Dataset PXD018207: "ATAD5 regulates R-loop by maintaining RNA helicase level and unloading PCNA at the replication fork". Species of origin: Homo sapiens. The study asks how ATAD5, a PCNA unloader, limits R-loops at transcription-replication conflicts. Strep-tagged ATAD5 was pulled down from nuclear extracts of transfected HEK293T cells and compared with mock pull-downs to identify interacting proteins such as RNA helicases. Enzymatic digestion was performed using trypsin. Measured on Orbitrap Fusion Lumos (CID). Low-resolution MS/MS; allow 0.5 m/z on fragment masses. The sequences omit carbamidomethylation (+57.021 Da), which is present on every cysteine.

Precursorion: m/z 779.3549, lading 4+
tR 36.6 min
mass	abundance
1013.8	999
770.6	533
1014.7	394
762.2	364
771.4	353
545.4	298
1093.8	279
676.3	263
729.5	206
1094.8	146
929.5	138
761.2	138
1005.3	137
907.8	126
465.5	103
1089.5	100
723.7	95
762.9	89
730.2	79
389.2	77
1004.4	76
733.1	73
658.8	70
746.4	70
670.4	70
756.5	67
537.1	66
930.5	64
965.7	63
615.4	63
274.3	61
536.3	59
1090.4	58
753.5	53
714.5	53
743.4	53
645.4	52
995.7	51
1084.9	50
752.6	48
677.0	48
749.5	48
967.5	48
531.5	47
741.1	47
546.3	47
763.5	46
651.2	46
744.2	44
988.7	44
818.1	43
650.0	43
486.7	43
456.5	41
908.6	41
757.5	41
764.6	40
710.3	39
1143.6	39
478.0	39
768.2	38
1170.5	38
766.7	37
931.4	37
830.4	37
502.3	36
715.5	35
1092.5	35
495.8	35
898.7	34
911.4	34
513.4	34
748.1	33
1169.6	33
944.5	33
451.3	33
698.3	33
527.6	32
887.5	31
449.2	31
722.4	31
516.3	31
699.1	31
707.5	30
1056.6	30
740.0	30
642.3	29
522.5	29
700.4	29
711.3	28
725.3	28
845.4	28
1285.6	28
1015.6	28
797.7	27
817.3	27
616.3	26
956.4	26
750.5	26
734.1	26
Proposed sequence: SKCHESTVCPDYQSYFHTIEELQQK (0.99)
Chemical formula: C134H200N36O46S2 | Monoisotopic mass: 3113.3859 Da | Mass error: +1.5 ppm | Intensity explained: 40% | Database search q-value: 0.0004 | Protein's organism: Homo sapiens | Measured neutral mass: 3113.390 Da
Peak annotations:
  516.3 y4
  645.4 y5 +E
  887.5 y7 +IE
  988.7 y8 +T
  762.2 y12++
  907.8 y14++ +YQ
  1013.8 y16++ +PD
  676.3 y16+++
  1093.8 y17++ +C
  642.3 b5
  830.4 b7 +ST
  929.5 b8 +V
  465.5 b8++
  1089.5 b9 +C
  545.4 b9++
  723.7 b12-H2O++ or y17-H2O+++
  729.5 b6 or y17+++
  930.5 b8 iso1
  1090.4 b9 iso1